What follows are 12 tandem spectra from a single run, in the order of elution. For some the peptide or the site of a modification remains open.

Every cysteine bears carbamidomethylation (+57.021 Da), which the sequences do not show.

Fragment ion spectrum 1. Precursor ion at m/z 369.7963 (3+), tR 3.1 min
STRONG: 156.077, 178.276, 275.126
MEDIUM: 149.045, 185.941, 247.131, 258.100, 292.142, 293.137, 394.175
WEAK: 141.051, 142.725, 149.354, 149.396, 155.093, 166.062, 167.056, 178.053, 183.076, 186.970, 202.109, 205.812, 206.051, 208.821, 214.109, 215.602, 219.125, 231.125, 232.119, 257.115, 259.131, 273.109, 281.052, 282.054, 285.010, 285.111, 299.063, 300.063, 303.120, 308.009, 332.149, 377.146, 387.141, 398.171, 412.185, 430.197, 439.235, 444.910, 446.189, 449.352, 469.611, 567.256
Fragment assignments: none made
ID: no reliable match

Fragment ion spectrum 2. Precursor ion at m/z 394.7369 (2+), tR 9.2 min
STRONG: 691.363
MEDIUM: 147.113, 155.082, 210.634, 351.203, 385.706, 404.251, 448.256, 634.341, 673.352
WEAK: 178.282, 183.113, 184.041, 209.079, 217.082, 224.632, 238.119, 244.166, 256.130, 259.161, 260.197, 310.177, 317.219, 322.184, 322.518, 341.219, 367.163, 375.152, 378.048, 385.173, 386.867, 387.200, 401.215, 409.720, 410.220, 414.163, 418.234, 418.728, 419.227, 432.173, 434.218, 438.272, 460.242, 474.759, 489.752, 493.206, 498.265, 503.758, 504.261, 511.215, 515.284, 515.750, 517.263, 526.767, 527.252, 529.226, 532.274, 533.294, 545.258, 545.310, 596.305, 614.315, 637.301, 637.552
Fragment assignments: none made
ID: no peptide assigned

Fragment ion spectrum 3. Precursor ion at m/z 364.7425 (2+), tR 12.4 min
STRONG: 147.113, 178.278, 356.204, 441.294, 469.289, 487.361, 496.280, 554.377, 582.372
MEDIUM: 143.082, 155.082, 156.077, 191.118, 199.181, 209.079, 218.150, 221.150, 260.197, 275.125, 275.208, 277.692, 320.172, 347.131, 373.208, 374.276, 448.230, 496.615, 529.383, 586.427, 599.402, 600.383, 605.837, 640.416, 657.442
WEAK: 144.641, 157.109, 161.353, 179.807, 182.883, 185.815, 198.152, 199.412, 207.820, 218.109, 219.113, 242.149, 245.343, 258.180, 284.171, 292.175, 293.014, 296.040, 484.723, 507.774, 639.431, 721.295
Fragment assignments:
147.11: y1
260.20: y2
529.38: y4
657.44: y6
143.08: b2
356.20: b4
469.29: b5
582.37: b6
640.42: y6-NH3
441.29: a5
554.38: a6
ID: AAGRLIK
Match confidence: 85%
Other contenders: -
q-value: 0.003

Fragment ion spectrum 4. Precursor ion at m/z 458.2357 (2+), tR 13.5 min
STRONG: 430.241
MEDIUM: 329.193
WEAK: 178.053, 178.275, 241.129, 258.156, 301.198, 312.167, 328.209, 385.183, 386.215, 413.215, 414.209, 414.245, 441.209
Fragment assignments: none made
ID: not identified

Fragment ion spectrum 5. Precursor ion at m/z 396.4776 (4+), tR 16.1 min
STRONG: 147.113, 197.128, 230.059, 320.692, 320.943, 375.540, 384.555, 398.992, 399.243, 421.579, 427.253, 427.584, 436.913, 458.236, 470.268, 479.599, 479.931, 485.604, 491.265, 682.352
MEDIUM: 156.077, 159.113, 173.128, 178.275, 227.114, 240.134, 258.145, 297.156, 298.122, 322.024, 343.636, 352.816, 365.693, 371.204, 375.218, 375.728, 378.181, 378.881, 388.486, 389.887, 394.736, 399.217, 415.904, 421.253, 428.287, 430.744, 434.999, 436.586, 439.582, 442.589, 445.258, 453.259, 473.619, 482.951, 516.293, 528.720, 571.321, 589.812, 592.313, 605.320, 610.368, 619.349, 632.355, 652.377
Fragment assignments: none made
ID: none found

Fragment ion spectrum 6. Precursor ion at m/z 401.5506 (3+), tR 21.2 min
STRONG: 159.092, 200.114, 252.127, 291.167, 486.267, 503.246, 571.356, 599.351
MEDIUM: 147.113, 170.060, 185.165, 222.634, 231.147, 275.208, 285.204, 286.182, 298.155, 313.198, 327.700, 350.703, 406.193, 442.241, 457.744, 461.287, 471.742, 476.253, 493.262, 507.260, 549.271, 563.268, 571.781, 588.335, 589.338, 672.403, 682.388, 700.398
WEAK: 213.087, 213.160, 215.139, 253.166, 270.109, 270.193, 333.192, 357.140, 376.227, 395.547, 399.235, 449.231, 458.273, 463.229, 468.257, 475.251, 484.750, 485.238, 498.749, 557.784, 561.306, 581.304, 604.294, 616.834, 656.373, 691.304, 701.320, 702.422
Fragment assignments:
147.11: y1
291.17: y3
406.19: y4
503.25: y5
252.13: y5^2+
604.29: y6
270.19: b2
399.24: b3
486.27: b4
599.35: b5
700.40: b6
350.70: b6^2+
485.24: y5-H2O
253.17: b2-NH3
468.26: b4-H2O
682.39: b6-H2O
476.25: b9-H2O^2+
458.27: a4
571.36: a5
672.40: a6
395.55: precursor-H2O^3+
213.09: int. PD
215.14: int. LT
270.11: int. PDG
357.14: int. PDGS
ID: LRESLTPDGSK
Match confidence: 99%
Other contenders: -
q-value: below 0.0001

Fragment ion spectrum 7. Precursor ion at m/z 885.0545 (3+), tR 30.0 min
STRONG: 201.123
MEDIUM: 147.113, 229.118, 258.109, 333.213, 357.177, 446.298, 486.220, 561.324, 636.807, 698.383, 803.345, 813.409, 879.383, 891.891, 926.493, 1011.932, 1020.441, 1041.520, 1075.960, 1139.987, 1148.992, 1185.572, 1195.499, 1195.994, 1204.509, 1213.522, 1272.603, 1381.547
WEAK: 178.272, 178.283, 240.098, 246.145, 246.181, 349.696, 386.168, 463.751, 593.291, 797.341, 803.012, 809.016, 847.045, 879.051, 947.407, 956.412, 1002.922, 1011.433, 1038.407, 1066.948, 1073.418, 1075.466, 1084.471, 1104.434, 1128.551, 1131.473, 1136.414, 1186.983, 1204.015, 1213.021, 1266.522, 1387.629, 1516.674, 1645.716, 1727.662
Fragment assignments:
147.11: y1
246.18: y2
333.21: y3
446.30: y4
561.32: y5
698.38: y6
349.70: y6^2+
813.41: y7
926.49: y8
463.75: y8^2+
1041.52: y9
1128.55: y10
1185.57: y11
593.29: y11^2+
1272.60: y12
636.81: y12^2+
1387.63: y13
1516.67: y14
1645.72: y15
891.89: y16^2+
956.41: y17^2+
1020.44: y18^2+
1084.47: y19^2+
1148.99: y20^2+
1213.02: y21^2+
809.02: y21^3+
229.12: b2
357.18: b3
486.22: b4
1266.52: b10
1381.55: b11
1727.66: b15
1104.43: b19^2+
947.41: y17-H2O^2+
1011.43: y18-H2O^2+
1011.93: y18-NH3^2+
1075.47: y19-H2O^2+
1075.96: y19-NH3^2+
1139.99: y20-H2O^2+
1204.02: y21-H2O^2+
1038.41: b18-NH3^2+
201.12: a2
879.05: precursor-H2O^3+
879.38: precursor-NH3^3+
240.10: int. QE-H2O
258.11: int. QE
386.17: int. QEQ
1213.52: y21^2+ M+1
ID: DLQEQQEHEEDSGSDLDHDLSVK
Match confidence: 99%
Other contenders: -
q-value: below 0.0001

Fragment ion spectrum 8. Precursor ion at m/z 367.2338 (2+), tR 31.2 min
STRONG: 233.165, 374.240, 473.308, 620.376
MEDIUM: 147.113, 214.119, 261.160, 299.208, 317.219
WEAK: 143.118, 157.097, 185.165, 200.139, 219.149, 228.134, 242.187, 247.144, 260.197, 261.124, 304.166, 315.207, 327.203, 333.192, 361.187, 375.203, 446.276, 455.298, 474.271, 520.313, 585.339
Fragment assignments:
147.11: y1
260.20: y2
317.22: y3
374.24: y4
473.31: y5
620.38: y6
261.16: b2
474.27: b5
242.19: y2-H2O
299.21: y3-H2O
233.17: a2
446.28: a5
157.10: int. VG
214.12: int. VGG
219.15: int. FV-CO
228.13: int. GGI
247.14: int. FV
304.17: int. FVG
327.20: int. VGGI
361.19: int. FVGG
ID: IFVGGIK
Match confidence: 90%
Other contenders: -

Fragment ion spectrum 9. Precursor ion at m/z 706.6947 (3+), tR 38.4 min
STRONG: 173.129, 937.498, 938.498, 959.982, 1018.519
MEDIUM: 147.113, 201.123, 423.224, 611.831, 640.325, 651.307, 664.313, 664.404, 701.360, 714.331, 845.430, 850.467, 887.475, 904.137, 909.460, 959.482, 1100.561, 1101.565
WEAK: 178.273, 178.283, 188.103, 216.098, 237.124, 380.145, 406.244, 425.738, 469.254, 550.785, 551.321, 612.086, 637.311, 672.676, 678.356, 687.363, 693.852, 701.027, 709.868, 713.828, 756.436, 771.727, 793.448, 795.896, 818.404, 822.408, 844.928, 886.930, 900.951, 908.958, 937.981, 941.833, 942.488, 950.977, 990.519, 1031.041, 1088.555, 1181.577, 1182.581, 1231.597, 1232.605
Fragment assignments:
147.11: y1
423.22: y3
551.32: y4
664.40: y5
793.45: y6
850.47: y7
425.74: y7^2+
937.50: y8
469.25: y8^2+
1100.56: y9
550.79: y9^2+
1231.60: y10
844.93: y14^2+
908.96: y15^2+
959.48: y16^2+
201.12: b2
756.44: b7
887.48: b8
1018.52: b9
1181.58: b10
950.98: y16-NH3^2+
173.13: a2
990.52: a9
701.03: precursor-NH3^3+
701.36: precursor-NH3^3+ M+1
845.43: y14^2+ M+1
909.46: y15^2+ M+1
938.50: y8 M+1
1101.57: y9 M+1
1182.58: b10 M+1
1232.61: y10 M+1
ID: SLTQVRAMMYSGELKFEK
Match confidence: 99%
Other contenders: -
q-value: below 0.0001

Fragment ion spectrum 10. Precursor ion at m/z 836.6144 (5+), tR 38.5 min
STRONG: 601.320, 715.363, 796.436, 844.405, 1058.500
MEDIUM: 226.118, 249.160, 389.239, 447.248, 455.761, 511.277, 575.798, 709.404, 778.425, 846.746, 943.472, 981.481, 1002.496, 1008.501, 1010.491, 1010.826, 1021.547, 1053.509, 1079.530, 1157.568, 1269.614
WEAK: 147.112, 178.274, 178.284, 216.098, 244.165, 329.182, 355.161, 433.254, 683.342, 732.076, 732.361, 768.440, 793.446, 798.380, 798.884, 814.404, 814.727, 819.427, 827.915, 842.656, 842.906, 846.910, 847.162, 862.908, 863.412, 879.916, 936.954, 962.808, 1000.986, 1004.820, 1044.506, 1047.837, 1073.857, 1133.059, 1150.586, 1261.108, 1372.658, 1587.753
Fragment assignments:
147.11: y1
389.24: y3
601.32: y5
715.36: y6
844.41: y7
943.47: y8
1058.50: y9
1157.57: y10
1372.66: y12
1587.75: y14
862.91: y15^2+
1269.61: y22^2+
846.75: y22^3+
981.48: y26^3+
1010.49: y27^3+
1053.51: y28^3+
433.25: b3
709.40: b5
796.44: b6
447.25: b7^2+
1021.55: b8
511.28: b8^2+
1150.59: b9
575.80: b9^2+
683.34: b12^2+
1079.53: b28^3+
1261.11: y22-NH3^2+
778.43: b6-H2O
249.16: a2
768.44: a6
216.10: int. NT
226.12: int. PQ
329.18: int. SGAL
355.16: int. PQE
863.41: y15^2+ M+1
1010.83: y27^3+ M+1
ID: YIRLYSPQESGALYPHDTHLLHNTSQVDVENPDLEK
Match confidence: 99%
Other contenders: -
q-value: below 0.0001

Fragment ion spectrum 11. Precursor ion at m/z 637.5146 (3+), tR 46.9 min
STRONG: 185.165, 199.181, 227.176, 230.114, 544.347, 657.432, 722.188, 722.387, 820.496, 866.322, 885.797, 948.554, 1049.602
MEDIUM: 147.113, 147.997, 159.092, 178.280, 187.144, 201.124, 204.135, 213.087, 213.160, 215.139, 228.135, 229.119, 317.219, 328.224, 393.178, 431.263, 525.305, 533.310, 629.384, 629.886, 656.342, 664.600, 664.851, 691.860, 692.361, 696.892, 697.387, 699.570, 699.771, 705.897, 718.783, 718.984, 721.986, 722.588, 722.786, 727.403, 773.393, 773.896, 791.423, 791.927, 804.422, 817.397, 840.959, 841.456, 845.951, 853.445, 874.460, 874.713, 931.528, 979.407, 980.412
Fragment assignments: none made
ID: unknown
Several fragments fit a peptide of similar m/z: LLTQYILNLGK, 2+, precursor 638.39. Ions: y1 147.11, y2 204.14, b2 227.18, y3 317.22, b3 328.22, y4 431.26, y5 544.35, y6 657.43, y7 820.50, y8 948.55, y9 1049.60

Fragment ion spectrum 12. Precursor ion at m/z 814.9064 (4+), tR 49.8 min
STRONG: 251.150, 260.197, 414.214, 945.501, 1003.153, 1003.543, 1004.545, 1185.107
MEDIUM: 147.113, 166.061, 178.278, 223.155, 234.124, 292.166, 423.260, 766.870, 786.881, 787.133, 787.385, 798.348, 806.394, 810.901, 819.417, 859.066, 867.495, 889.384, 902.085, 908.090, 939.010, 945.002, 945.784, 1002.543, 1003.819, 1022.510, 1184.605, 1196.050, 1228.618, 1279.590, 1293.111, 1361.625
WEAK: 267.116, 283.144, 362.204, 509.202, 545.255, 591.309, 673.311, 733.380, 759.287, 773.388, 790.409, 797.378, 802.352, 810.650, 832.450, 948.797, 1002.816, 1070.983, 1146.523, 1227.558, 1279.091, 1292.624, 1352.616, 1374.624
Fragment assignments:
260.20: y2
423.26: y3
867.50: y7
945.00: y15^2+
1184.61: y20^2+
1292.62: y22^2+
1002.82: y25^3+
251.15: b2
414.21: b3
545.26: b4
673.31: b5
802.35: b6
889.38: b7
797.38: b20^3+
1004.55: y16-H2O^2+
1279.09: b22-NH3^2+
1352.62: b23-NH3^2+
223.16: a2
810.65: precursor-NH3^4+
810.90: precursor-NH3^4+ M+1
945.50: y15^2+ M+1
1279.59: b22-NH3^2+ M+1
ID: LHYMQESPGTSHPMLRFDYVPSFLYKI
Match confidence: 90%
Other contenders: -
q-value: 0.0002

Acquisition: Species in the dataset: Homo sapiens and Mus musculus. The study asks how the dioxygenase JMJD5 acts on its targets and identifies arginine hydroxylation of ISY1, which then inhibits PRMT6. These runs analyse ISY1 in the presence of wild-type or catalytically dead JMJD5, in triplicate, presumably to detect the JMJD5-dependent hydroxylation. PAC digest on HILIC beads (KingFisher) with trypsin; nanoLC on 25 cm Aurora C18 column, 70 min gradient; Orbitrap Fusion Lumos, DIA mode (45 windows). Conditions of this sample: genotype: JMJD5 catalytically dead mutant. The peptides result from digestion with trypsin. Instrument and fragmentation method: Orbitrap Fusion Lumos, HCD.